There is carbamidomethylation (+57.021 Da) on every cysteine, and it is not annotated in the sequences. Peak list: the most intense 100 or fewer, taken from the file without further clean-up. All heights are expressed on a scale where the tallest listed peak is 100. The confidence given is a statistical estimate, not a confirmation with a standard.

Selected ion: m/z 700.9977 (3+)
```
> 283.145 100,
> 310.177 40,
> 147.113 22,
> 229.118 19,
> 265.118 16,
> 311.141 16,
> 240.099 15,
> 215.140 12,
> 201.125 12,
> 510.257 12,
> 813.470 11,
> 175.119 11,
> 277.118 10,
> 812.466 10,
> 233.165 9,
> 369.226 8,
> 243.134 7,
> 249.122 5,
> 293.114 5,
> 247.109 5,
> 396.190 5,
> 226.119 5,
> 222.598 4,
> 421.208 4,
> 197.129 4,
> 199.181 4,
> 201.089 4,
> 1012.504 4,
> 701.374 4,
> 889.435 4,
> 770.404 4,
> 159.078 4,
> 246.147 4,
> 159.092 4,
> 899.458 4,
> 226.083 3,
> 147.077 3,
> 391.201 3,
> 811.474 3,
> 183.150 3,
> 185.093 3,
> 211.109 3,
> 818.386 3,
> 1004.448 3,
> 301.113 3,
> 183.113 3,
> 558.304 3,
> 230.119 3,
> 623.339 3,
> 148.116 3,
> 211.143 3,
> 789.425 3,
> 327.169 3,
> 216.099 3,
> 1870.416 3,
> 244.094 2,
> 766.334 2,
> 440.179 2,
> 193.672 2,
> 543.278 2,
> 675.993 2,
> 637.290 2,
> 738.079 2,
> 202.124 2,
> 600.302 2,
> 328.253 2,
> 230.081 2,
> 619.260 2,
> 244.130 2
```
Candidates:
* YFEYENDKLEFLAEYK [99%]
Formula: C100H137N19O31 | Calculated monoisotopic mass: 2099.9728 Da | Error: -0.7 ppm | Intensity explained: 58% | Bond coverage: 8 of 15 | Taxon: Sordaria macrospora | Order taken from the database: Y1-F2, Y4-L9, A13-E14
Identified fragments: 147.077 is y2-NH3++; 147.113 is y1; 148.116 is y1 iso1; 201.089 is int AE; 211.109 is y3-H2O++; 215.140 is int LE-CO; 216.099 is int EN-CO; 226.083 is int EN-H2O; 243.134 is int LE; 244.094 is int EN; 244.130 is int DK; 249.122 is int FE-CO; 265.118 is int EY-CO; 277.118 is int FE; 283.145 is a2; 293.114 is int EY; 310.177 is y2; 311.141 is b2; 421.208 is y3-H2O; 440.179 is b3; 510.257 is y4; 623.339 is y5; 770.404 is y6; 899.458 is y7

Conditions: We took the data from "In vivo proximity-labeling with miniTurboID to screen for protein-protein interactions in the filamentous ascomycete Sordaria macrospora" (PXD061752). Species sampled: Sordaria macrospora. The digest was prepared with trypsin. Instrument used: Q Exactive HF. Peaks come from MaxQuant's processed lists, in which most multiply charged fragments are given as 1+.